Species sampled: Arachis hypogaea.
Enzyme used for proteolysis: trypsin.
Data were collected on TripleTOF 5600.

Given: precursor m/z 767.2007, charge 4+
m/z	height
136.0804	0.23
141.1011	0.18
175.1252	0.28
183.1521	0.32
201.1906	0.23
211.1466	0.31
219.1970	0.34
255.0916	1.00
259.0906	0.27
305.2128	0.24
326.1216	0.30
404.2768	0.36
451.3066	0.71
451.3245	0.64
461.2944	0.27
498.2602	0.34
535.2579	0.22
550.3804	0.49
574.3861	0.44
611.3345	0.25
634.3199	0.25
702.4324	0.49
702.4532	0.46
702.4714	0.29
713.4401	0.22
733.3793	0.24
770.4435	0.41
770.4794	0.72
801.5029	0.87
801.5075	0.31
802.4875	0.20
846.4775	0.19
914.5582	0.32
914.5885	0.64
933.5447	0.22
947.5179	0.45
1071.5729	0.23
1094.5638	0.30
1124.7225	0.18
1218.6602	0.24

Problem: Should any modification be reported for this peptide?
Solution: Yes. On the peptide: an iTRAQ 8-plex tag on the N-terminus and an iTRAQ 8-plex tag on K23.

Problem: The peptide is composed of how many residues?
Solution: It contains 23 residues.

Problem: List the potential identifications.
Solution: [iTRAQ8plex]-VGIQVLPLLPISEALFSDVGYVK[iTRAQ8plex]
Posterior probability: 99%

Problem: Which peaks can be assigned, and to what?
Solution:
ion	m/z
y4	770.4794
y1	451.3245
b6	914.5885
y2	550.3804
b4	702.4532
b3	574.3861
b1	404.2768
b5	801.5075
b2	461.2944
int. PISEAL	611.3345
y8	1218.6602
y7	1071.5729
y3	713.4401
b8	1124.7225

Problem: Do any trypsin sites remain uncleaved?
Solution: No site was missed.

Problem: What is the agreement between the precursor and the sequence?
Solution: Against the calculated m/z of 767.2082, the error is -9.8 ppm.

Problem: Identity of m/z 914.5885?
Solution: At m/z 914.5885: b6, corresponding to the first 6 residues (VGIQVL), charge 1+.

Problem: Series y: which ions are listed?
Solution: y1, y2, y3, y4, y7 and y8.